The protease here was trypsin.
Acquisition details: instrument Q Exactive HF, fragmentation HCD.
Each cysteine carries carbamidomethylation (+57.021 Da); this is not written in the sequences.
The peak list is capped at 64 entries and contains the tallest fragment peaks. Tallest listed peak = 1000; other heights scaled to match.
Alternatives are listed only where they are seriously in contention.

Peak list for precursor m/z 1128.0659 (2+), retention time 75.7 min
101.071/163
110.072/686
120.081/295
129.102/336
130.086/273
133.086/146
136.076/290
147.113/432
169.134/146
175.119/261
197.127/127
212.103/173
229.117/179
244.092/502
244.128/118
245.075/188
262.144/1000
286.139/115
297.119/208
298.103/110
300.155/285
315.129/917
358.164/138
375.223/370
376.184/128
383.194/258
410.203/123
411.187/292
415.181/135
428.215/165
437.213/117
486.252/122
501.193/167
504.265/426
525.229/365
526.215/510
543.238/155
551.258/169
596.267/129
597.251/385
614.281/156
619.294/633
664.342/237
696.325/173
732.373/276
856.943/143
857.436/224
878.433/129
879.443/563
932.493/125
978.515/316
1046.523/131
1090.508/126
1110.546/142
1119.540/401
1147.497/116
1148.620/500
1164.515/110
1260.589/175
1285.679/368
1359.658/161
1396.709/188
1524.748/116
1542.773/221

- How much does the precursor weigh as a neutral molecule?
  The m/z less the proton mass (1.00728), all multiplied by 2, is 2254.117 Da.

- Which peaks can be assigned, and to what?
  {"y1 +K": 147.113, "y3 +ID": 375.223, "y4 +E": 504.265, "y5 +D": 619.294, "y6 +I": 732.373, "y7 +F": 879.443, "y8 +V": 978.515, "y10 +GI": 1148.620, "y11 +H": 1285.679, "y13 +EQ": 1542.773, "y15^2 +AV": 856.943, "b2 +QD": 244.092, "b3 +A": 315.129, "b4 +I": 428.215, "b5 +D": 543.238, "b6 +A": 614.281, "b11": 1164.515, "y1-H2O": 129.102, "y1-NH3": 130.086, "y2-H2O": 244.128, "y4-H2O": 486.252, "y12-NH3": 1396.709, "b3-H2O": 297.119, "b3-NH3": 298.103, "b4-H2O": 410.203, "b4-NH3": 411.187, "b5-H2O": 525.229, "b5-NH3": 526.215, "b6-H2O": 596.267, "b6-NH3": 597.251, "b7-NH3": 696.325, "b11-NH3": 1147.497, "b12-NH3": 1260.589, "b13-NH3": 1359.658, "a1": 101.071, "parent-NH3^2": 1119.540, "internal-ID": 229.117, "internal-DE": 245.075, "internal-DAV": 286.139, "internal-DAI": 300.155, "internal-FID": 376.184, "internal-DAID": 415.181, "Imm-H": 110.072, "Imm-F": 120.081}

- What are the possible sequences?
  QDAIDAVEQHGIVFIDEIDK - almost certain, 99%